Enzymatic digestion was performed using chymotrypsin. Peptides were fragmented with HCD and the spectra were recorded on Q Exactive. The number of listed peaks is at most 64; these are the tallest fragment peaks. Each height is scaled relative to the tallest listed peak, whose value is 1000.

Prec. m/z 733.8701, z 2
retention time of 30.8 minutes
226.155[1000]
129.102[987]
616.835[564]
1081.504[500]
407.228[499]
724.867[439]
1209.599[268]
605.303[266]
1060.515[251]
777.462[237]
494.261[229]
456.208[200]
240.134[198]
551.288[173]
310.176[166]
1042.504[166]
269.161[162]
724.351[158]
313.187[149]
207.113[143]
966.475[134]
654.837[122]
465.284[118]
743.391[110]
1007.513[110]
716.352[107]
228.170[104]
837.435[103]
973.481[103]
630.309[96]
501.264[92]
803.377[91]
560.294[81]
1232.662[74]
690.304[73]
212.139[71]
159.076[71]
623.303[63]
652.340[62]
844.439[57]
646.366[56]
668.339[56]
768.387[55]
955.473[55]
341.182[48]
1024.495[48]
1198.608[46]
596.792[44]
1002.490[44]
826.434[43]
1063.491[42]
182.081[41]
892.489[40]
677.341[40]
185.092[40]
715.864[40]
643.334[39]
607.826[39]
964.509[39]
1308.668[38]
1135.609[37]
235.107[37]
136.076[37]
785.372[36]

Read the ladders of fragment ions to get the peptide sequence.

Precursor m/z 733.8701, charge 2+, neutral mass 1465.726 Da.

y series, read from the C-terminus, beginning at water plus a proton (19.018):
y1 182.081: +163.063 = Y
y2 310.176: +128.095 = K
y3 407.228: +97.052 = P
y4 494.261: +87.033 = S
y5 623.303: +129.042 = E
y6 724.351: +101.048 = T
y7 837.435: +113.084 = L/I
y8 966.475: +129.040 = E
y9 1081.504: +115.029 = D
y10 1209.599: +128.095 = K
y11 1308.668: +99.069 = V
Taking the last y ion from MH+ leaves 158.06 = a gap (could be A + S, or G + T, in either order)

b ions read from the N-terminal end; the starting point is a proton (1.007):
b2 159.076: +158.069 = a gap (could be A + S, or G + T, in either order)
b(n) 501.264: +342.188 = a gap (could be R + W, in either order)
b(n) 630.309: +129.045 = E
b(n) 743.391: +113.082 = L/I
b(n) 844.439: +101.048 = T
b(n) 973.481: +129.042 = E
b(n) 1060.515: +87.034 = S
Delta mass, final b ion to full peptide (MH+ minus water): 388.21 = a gap, left open

What the steps support is [gap 158.069]VKDELTESPKY; they leave the rest open. L is written for L/I.

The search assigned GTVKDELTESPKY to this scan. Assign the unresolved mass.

The gap of 158.069 is GT, calculated 158.069.
Calculated mass 1465.730 Da; observed 1465.726 Da.

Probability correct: 99%
Peak assignments: 136.076 is imm Y, 159.076 is b2, 182.081 is y1, 185.092 is internal SP, 226.155 is internal PK, 228.170 is internal VK, 240.134 is b3-H2O, 310.176 is y2, 313.187 is internal SPK, 407.228 is y3, 494.261 is y4, 501.264 is b5, 596.792 is y10-NH3²⁺, 605.303 is y10²⁺, 623.303 is y5, 630.309 is b6, 643.334 is b12²⁺, 654.837 is y11²⁺, 724.351 is y6, 724.867 is precursor-H2O²⁺, 743.391 is b7, 826.434 is b8-H2O, 837.435 is y7, 844.439 is b8, 955.473 is b9-H2O, 966.475 is y8, 973.481 is b9, 1042.504 is b10-H2O, 1060.515 is b10, 1063.491 is y9-H2O, 1081.504 is y9, 1209.599 is y10, 1308.668 is y11